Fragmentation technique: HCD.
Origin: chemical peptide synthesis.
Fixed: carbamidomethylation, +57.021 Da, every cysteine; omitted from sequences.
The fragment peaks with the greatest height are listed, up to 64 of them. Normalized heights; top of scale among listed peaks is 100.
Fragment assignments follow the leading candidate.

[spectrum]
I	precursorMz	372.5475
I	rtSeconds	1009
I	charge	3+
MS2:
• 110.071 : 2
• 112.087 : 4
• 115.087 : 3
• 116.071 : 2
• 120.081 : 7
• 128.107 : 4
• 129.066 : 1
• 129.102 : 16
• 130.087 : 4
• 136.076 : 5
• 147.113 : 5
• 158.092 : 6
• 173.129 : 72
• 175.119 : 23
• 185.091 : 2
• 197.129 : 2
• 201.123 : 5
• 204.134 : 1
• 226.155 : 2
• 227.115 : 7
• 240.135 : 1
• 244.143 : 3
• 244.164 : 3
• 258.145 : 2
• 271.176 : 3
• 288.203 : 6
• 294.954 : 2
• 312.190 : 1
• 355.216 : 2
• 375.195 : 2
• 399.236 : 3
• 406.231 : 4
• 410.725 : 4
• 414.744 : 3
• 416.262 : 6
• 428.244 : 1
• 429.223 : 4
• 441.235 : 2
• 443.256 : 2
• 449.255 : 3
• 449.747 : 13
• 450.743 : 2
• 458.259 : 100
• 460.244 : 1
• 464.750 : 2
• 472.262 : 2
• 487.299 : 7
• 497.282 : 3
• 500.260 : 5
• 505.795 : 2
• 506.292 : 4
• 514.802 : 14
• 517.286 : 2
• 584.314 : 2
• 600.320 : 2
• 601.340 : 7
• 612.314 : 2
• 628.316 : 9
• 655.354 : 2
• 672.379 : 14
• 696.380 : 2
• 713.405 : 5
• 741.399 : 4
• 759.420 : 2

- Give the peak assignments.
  {"175.119": "y1", "288.203": "y2", "416.262": "y3", "487.299": "y4", "601.340": "y5", "672.379": "y6", "414.744": "y7++", "458.259": "y8++", "514.802": "y9++", "201.123": "b2", "158.092": "y1-NH3", "271.176": "y2-NH3", "399.236": "y3-NH3", "584.314": "y5-NH3", "655.354": "y6-NH3", "406.231": "y7-NH3++", "449.255": "y8-H2O++", "449.747": "y8-NH3++", "505.795": "y9-H2O++", "506.292": "y9-NH3++", "497.282": "b5-H2O", "612.314": "b6-NH3", "173.129": "a2", "244.143": "int SR", "429.223": "int SRAN", "112.087": "immonium R-NH3"}

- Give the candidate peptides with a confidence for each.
  SLSRANAQLR
Certainty: confident, 99%
Not ruled out: none close

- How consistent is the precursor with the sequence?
  The computed m/z is 372.5475; the error is therefore 0.0 ppm.

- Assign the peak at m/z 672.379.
  What appears at m/z 672.379 is y6, namely the last 6 residues (ANAQLR), charge 1+.